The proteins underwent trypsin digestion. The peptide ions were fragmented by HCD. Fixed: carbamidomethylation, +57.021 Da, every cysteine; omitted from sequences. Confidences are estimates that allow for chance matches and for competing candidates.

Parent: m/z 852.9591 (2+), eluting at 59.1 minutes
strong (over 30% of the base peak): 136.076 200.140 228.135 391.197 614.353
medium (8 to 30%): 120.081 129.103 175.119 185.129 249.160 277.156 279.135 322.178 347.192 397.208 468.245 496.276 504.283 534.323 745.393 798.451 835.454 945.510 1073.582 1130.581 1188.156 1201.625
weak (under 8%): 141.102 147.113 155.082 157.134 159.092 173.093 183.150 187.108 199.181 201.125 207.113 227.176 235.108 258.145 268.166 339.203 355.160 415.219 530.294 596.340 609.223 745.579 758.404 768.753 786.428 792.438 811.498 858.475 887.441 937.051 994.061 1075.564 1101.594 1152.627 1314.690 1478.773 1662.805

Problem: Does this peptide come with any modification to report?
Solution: None.

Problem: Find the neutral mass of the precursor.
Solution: By the relation M = (m/z − 1.00728) × 2, M is 1703.904 Da.

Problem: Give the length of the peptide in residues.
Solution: 17 amino acid residues.

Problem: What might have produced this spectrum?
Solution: NIYLAGGASLMPGIAEK, probability 99%

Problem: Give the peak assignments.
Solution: 129.103 -> y1-H2O | 136.076 -> immonium Y | 147.113 -> y1 | 155.082 -> internal PG | 157.134 -> internal LA-CO | 185.129 -> internal LA | 200.140 -> a2 | 201.125 -> internal SL | 228.135 -> b2 | 249.160 -> internal IY-CO | 258.145 -> y2-H2O | 268.166 -> internal PGI | 277.156 -> internal IY | 339.203 -> internal PGIA | 347.192 -> y3 | 391.197 -> b3 | 468.245 -> internal PGIAE | 504.283 -> b4 | 596.340 -> y6-H2O | 614.353 -> y6 | 745.393 -> y7 | 858.475 -> y8 | 945.510 -> y9 | 1130.581 -> y12 | 1201.625 -> y13

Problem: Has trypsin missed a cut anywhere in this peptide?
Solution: No missed cleavages.